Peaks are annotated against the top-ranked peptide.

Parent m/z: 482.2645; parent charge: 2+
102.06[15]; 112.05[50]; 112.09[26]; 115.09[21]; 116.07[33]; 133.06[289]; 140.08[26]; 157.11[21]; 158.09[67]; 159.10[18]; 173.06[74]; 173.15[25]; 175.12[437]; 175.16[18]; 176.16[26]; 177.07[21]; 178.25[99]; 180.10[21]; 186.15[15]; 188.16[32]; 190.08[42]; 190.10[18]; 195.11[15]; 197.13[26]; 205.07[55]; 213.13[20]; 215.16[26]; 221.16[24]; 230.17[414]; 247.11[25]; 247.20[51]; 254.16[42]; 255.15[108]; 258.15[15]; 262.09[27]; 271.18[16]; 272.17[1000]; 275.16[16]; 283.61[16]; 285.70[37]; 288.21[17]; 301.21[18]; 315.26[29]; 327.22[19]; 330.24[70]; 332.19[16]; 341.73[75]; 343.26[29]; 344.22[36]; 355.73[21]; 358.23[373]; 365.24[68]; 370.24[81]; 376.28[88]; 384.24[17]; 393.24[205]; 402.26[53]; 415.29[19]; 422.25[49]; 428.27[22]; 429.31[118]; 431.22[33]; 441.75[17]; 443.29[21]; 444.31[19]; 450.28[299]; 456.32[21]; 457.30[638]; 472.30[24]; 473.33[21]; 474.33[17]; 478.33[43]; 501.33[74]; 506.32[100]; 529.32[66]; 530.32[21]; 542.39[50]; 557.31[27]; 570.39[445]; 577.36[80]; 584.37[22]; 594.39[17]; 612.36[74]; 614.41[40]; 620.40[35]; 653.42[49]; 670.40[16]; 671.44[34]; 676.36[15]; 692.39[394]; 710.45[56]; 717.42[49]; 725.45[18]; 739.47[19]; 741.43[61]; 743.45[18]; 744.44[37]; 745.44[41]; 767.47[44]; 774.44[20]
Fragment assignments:
133.06 y1
173.06 y2-NH3
190.08 y2
230.17 whole tag
247.11 y3
262.09 M[Oxidation]GG internal
330.24 a1
358.23 b1
429.31 a2
457.30 b2
542.39 a3
570.39 b3
653.42 b4-CH4SO
710.45 b5-CH4SO
717.42 b4
767.47 b6-CH4SO
774.44 b5
Candidate sequences:
1. [TMT6plex]-QVLM[Oxidation]GGN (99%)
Monoisotopic mass: 962.5058 Da
Precursor error: +9.0 ppm
Matched intensity: 36%
Backbone bonds with an ion: 6 of 6
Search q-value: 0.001
Source protein: Protein translocase subunit SecA (secA, Q24MT3)
Residues: 615-621
Organism: Desulfitobacterium hafniense
Precursor neutral mass: 962.514 Da
Termini: one end was not made by the enzyme

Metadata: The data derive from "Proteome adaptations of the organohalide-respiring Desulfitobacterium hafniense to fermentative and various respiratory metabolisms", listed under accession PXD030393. The analysed material came from Desulfitobacterium hafniense DCB-2. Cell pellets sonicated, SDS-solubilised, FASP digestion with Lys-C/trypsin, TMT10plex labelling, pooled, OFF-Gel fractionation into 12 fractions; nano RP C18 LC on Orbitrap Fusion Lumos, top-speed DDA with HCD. Recorded for this sample: strain: DCB-2; material: cells; extract: OFF-Gel peptide fraction; fraction: 06. Digest: trypsin. The fragmentation method was HCD, and the measurements were made on Orbitrap Fusion Lumos.